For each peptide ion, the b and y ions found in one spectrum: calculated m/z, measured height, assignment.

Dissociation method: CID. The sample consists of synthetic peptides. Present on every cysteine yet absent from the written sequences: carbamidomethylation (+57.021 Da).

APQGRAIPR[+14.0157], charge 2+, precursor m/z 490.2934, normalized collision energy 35
169.097;7 = b2
189.135;29 = y1
235.658;2 = y4(2+)
255.643;12 = b5(2+)
286.187;55 = y2
297.156;4 = b3
313.708;4 = y5(2+)
342.219;17 = y6(2+)
347.703;11 = b7(2+)
354.177;3 = b4
396.230;7 = b8(2+)
399.271;16 = y3
406.248;18 = y7(2+)
454.775;29 = y8(2+)
470.309;47 = y4
510.278;17 = b5
581.315;11 = b6
626.410;1 = y5
683.431;6 = y6
694.399;100 = b7
791.452;23 = b8
811.490;2 = y7

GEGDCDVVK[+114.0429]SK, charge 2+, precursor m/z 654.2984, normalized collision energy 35
234.145;10 = y2
244.093;2 = b3
359.120;8 = b4
475.242;12 = y7(2+)
476.283;53 = y3
519.150;5 = b5
532.756;27 = y8(2+)
561.266;100 = y9(2+)
575.351;51 = y4
581.246;3 = b10(2+)
625.788;10 = y10(2+)
634.177;8 = b6
674.420;15 = y5
733.246;10 = b7
789.446;28 = y6
832.314;9 = b8
949.477;16 = y7
1064.504;6 = y8
1074.452;21 = b9
1121.526;8 = y9
1161.484;3 = b10

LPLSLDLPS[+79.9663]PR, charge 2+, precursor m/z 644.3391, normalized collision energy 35
211.144;13 = b2
272.172;100 = y2
324.228;18 = b3
325.157;3 = y5(2+)
382.671;3 = y6(2+)
411.260;17 = b4
439.170;22 = y3
482.729;3 = y8(2+)
524.344;38 = b5
536.223;67 = y4
539.271;45 = y9(2+)
587.797;65 = y10(2+)
649.307;7 = y5
752.455;46 = b7
764.334;57 = y6
849.508;2 = b8
877.418;22 = y7
964.450;38 = y8
1016.506;1 = b9
1077.534;20 = y9
1113.559;3 = b10
1174.587;2 = y10

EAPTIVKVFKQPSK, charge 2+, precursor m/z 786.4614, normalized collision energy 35
331.198;29 = y3
399.187;2 = b4
459.256;12 = y4
512.271;8 = b5
530.829;4 = y9(2+)
557.337;2 = b10(2+)
587.351;16 = y5
611.340;10 = b6
621.366;6 = b11(2+)
637.895;4 = y11(2+)
686.422;100 = y12(2+)
713.409;16 = b13(2+)
721.940;45 = y13(2+)
734.420;37 = y6
833.488;33 = y7
838.503;22 = b8
961.583;39 = y8
985.572;12 = b9
1060.651;39 = y9
1113.667;16 = b10
1173.735;4 = y10
1241.725;22 = b11
1274.783;4 = y11
1371.836;2 = y12

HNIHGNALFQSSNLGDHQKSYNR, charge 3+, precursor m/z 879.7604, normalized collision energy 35
252.109;4 = b2
289.162;1 = y2
365.193;12 = b3
372.680;6 = b7(2+)
429.222;6 = b8(2+)
452.225;6 = y3
466.738;32 = y7(2+)
502.252;12 = b4
502.757;4 = b9(2+)
539.257;22 = y4
552.763;3 = y9(2+)
559.274;4 = b5
566.786;7 = b10(2+)
609.305;4 = y10(2+)
610.302;6 = b11(2+)
666.326;7 = y11(2+)
667.352;21 = y5
673.316;9 = b6
709.842;4 = y12(2+)
710.839;6 = b13(2+)
744.354;44 = b7
753.358;18 = y13(2+)
767.381;13 = b14(2+)
795.411;16 = y6
795.892;12 = b15(2+)
817.388;6 = y14(2+)
853.406;22 = b16(2+)
857.438;18 = b8
890.922;10 = y15(2+)
921.935;7 = b17(2+)
932.470;28 = y7
947.464;15 = y16(2+)
982.982;15 = y17(2+)
985.964;7 = b18(2+)
1004.506;4 = b9
1040.004;12 = y18(2+)
1047.497;6 = y8
1050.012;10 = b19(2+)
1068.515;75 = y19(2+)
1104.518;21 = y9
1132.565;7 = b10
1137.044;100 = y20(2+)
1193.586;82 = y21(2+)
1217.602;4 = y10
1232.081;9 = b22(2+)
1250.607;13 = y22(2+)
1306.629;1 = b12
1331.645;1 = y11
1418.677;3 = y12
1505.709;4 = y13
1705.804;10 = b16

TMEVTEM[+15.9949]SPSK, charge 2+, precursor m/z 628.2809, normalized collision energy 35
233.095;26 = b2
234.145;5 = y2
331.198;21 = y3
362.138;35 = b3
398.181;5 = y7(2+)
418.230;22 = y4
461.206;29 = b4
512.237;16 = y9(2+)
562.254;9 = b5
565.265;18 = y5
577.757;6 = y10(2+)
691.297;5 = b6
694.308;31 = y6
795.355;100 = y7
838.332;10 = b7
894.424;61 = y8
925.364;8 = b8
1022.417;1 = b9
1023.466;92 = y9
1109.449;4 = b10

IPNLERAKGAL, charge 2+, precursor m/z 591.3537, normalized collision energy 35
211.144;1 = b2
325.187;3 = b3
388.255;2 = y4
459.293;1 = y5
461.777;12 = b8(2+)
486.285;10 = y9(2+)
490.288;3 = b9(2+)
525.806;18 = b10(2+)
534.812;100 = y10(2+)
567.314;2 = b5
615.394;4 = y6
723.415;1 = b6
744.436;7 = y7
794.452;2 = b7
857.520;5 = y8
922.547;3 = b8
971.563;8 = y9
1068.616;2 = y10